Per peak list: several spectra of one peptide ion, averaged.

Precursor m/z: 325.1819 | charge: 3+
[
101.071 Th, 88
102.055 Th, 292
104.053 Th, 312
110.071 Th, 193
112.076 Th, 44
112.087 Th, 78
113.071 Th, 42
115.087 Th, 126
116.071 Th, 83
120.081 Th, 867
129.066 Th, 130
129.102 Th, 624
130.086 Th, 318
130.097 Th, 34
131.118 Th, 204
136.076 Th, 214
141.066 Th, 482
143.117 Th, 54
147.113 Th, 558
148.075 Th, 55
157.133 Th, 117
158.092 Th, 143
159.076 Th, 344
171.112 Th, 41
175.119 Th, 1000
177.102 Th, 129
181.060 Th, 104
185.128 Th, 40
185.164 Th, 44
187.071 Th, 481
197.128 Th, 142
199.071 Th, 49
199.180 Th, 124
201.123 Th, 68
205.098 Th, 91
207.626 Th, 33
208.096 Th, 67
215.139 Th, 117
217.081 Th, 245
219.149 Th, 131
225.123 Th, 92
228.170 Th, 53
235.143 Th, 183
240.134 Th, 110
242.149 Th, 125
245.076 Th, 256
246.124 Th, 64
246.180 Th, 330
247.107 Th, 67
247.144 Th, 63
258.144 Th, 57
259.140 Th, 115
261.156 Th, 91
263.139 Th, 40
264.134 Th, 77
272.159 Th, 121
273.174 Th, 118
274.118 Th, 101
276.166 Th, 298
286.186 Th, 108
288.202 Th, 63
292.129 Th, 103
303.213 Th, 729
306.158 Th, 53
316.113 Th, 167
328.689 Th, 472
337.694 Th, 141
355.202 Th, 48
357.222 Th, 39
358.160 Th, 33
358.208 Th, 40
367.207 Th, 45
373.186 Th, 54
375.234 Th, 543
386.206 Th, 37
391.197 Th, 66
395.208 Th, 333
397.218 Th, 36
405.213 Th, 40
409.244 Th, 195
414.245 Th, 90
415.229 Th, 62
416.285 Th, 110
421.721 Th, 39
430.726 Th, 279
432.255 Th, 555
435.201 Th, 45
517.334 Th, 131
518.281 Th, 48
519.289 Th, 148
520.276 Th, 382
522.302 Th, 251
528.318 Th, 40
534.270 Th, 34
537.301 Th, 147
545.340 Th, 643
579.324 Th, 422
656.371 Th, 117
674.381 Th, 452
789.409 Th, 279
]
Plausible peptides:
#1 IADELEKR (prob. 0.99)
Elemental formula: C41H72N12O15; Calculated monoisotopic mass: 972.5240 Da; Matched intensity: 36%; Source protein: Transcriptional repressor MprA (mprA, P0ACR9); Location: 91-98; Taxon: Escherichia coli
Matched peaks:
ion	m/z
immonium E	102.055
immonium R-NH3	112.087
a2	157.133
y1-NH3	158.092
y1	175.119
b2	185.128
y3-H2O^2+	207.626
a3	272.159
y4^2+	273.174
y2-NH3	286.186
y2	303.213
internal-ADE	316.113
y5-H2O^2+	328.689
y5^2+	337.694
internal-DEL	358.160
y6-H2O^2+	386.206
y6^2+	395.208
y3-H2O	414.245
y3-NH3	415.229
y7-H2O^2+	421.721
y7^2+	430.726
y3	432.255
y4-NH3	528.318
y4	545.340
y5-H2O	656.371
y5	674.381
y6	789.409

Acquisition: The analysed material came from Escherichia coli. Fragmented using HCD.